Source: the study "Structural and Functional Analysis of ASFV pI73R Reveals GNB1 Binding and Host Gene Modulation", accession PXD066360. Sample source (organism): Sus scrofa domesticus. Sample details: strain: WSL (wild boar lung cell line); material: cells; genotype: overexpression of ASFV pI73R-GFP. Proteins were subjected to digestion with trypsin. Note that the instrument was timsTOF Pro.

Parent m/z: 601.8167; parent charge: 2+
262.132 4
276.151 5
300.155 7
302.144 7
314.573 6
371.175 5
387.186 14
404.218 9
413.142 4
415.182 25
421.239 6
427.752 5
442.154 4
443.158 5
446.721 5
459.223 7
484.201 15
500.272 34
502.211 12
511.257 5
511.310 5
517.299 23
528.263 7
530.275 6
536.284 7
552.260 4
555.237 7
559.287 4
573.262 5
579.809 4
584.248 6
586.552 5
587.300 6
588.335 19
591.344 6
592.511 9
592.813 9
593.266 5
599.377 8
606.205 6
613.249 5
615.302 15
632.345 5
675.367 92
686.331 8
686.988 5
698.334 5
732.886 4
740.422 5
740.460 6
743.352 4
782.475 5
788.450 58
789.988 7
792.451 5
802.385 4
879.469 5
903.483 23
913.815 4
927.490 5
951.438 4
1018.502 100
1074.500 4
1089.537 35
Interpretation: LADDLSALQEK
Conf.: very high, 99%
PTMs: none; Molecular formula: C51H87N13O20; Calculated monoisotopic mass: 1201.6190 Da; Precursor mass error: -0.2 ppm; Share of listed intensity explained: 66%; Source protein: Nuclear mitotic apparatus protein 1 (NUMA1, A0A0B8RSH5); Protein positions: 884-894; Order taken from the database: E10-K11
What each peak is:
| m/z | ion |
|---|---|
| 276.151 | y2 |
| 300.155 | b3 |
| 387.186 | y3-NH3 |
| 404.218 | y3 |
| 415.182 | b4 |
| 500.272 | y4-NH3 |
| 517.299 | y4 |
| 528.263 | b5 |
| 587.300 | a6 |
| 588.335 | y5 |
| 592.813 | prec-H2O²⁺ |
| 615.302 | b6 |
| 675.367 | y6 |
| 686.331 | b7 |
| 788.450 | y7 |
| 903.483 | y8 |
| 927.490 | b9 |
| 1018.502 | y9 |
| 1089.537 | y10 |